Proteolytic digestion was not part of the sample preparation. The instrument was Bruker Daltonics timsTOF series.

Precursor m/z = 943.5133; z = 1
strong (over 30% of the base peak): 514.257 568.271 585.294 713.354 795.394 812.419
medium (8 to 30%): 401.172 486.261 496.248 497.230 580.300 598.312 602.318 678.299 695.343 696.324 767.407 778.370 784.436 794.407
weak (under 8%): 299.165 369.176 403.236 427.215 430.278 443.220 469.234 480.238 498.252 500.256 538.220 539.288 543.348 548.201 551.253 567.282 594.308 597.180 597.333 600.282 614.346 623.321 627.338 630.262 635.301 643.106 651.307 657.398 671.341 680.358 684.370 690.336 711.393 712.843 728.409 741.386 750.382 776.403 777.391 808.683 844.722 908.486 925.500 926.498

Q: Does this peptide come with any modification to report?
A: None.

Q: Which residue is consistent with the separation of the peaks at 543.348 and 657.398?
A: Delta = 114.050; match: asparagine (N) (residue mass 114.043).

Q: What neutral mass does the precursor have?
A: By the relation M = (m/z − 1.00728) × 1, M is 942.506 Da.

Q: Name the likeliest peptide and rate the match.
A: SQANIAQVL
Assignment confidence: almost certain

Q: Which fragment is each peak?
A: 812.419: b8, 795.394: b8-NH3, 713.354: b7, 514.257: b5, 585.294: b6, 568.271: b6-NH3, 401.172: b4, 486.261: a5, 696.324: b7-NH3, 497.230: b5-NH3, 794.407: b8-H2O, 695.343: b7-H2O, 496.248: b5-H2O, 926.498: p-NH3, 567.282: b6-H2O, 543.348: y5, 728.409: y7, 299.165: internal ANI, 657.398: y6, 711.393: y7-NH3, 925.500: p-H2O

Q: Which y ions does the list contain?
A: y5, y6 and y7.

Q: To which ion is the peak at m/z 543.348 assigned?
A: The peak at m/z 543.348 comes from y5, that is, the last 5 residues (IAQVL), charge 1+.